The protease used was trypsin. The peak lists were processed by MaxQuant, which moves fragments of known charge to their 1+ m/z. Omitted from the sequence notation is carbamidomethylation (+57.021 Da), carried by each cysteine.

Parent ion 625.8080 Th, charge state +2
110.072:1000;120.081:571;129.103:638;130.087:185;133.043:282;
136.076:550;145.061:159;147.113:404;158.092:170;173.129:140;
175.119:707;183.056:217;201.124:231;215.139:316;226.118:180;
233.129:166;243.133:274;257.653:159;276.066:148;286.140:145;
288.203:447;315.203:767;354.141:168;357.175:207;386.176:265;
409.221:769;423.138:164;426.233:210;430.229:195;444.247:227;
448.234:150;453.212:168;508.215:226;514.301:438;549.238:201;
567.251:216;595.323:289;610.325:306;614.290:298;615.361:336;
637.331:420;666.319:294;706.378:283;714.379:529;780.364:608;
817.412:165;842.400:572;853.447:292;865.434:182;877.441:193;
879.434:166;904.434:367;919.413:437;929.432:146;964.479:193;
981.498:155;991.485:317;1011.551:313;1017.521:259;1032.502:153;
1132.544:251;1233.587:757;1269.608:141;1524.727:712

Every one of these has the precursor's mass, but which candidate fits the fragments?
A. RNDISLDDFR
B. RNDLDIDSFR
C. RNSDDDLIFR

Candidate B, RNDLDIDSFR. b and y ions matched in the spectrum: 4 for A, 8 for B and 2 for C.

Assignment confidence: 98%
Assigned peaks:
409.221	y3
175.119	y1
842.400	b7
120.081	F immonium
637.331	y5
614.290	b5
386.176	b3
865.434	y7
158.092	y1-NH3
929.432	b8